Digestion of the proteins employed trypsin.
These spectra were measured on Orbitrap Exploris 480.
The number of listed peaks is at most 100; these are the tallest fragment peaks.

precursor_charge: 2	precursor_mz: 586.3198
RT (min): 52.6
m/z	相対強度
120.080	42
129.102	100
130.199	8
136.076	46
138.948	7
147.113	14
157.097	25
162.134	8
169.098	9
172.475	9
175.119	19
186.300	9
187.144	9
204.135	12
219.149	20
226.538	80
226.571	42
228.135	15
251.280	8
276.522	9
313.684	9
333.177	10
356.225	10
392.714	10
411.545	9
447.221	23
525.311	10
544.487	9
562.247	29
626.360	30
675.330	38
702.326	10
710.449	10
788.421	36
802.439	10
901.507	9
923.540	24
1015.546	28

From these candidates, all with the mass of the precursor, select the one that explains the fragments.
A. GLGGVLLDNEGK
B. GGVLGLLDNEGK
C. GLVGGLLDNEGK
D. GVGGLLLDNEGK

Candidate D, GVGGLLLDNEGK. The b and y ions that match come to 8 for A, 7 for B, 7 for C and 10 for D.

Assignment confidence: 99%
Assignments: [(129.102, "a2"), (675.330, "y6"), (788.421, "y7"), (562.247, "y5"), (1015.546, "y10"), (157.097, "b2"), (447.221, "y4"), (228.135, "internal GGL"), (147.113, "y1"), (204.135, "y2"), (333.177, "y3"), (901.507, "y8")]